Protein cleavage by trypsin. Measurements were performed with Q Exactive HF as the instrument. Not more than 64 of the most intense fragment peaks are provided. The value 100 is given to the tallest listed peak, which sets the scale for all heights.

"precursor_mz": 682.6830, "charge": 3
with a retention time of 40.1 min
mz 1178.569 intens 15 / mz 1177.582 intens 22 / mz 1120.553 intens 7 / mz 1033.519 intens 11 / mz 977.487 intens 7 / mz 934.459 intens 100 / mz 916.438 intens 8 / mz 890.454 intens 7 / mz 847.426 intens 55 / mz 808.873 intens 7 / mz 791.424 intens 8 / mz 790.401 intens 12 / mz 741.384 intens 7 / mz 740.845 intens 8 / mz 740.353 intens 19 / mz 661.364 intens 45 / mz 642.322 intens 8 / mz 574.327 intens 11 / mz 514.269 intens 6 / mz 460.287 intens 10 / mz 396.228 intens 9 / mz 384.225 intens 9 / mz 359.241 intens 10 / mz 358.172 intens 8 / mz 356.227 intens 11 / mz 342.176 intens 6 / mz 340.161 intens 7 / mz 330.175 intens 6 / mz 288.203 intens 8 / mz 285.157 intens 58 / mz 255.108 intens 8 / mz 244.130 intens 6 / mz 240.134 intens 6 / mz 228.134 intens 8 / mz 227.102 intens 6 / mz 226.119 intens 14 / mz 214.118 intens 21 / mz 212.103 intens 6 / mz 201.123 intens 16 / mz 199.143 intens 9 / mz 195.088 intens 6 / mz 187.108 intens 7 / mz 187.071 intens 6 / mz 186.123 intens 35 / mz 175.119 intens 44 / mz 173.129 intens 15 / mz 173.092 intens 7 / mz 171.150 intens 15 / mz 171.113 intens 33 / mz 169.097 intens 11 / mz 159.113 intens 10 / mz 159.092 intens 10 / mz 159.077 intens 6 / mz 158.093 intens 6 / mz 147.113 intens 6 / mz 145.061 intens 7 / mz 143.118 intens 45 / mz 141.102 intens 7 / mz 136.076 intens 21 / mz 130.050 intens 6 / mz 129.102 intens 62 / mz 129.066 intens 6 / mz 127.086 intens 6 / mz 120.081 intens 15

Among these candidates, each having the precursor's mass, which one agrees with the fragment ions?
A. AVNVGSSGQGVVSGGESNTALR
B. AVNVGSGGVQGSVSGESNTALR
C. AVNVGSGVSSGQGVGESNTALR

B, that is, AVNVGSGGVQGSVSGESNTALR. Count of matched b and y ions: 11 for A, 17 for B and 11 for C.

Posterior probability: 90%
Annotation:
  934.459 y9+
  285.157 b3+
  847.426 y8+
  143.118 a2+
  661.364 y6+
  175.119 y1+
  186.123 internal-VN-CO
  171.113 b2+
  1177.582 y12+
  214.118 internal-VN
  226.119 internal-VGS-H2O
  790.401 y7+
  169.097 internal-SV-H2O
  574.327 y5+
  356.227 a4+
  1033.519 y10+
  359.241 y3+
  460.287 y4+
  159.113 internal-SV-CO
  384.225 b4+
  916.438 y9-H2O+
  642.322 b8+
  228.134 internal-VQ
  358.172 internal-NVGS
  288.203 y2+
  173.092 internal-TA
  741.384 b9+
  1120.553 y11+
  187.108 internal-SV
  145.061 internal-GS
  159.077 internal-GE-CO
  187.071 internal-GE
  244.130 internal-VGS
  342.176 internal-GGVQ
  158.093 y1-NH3+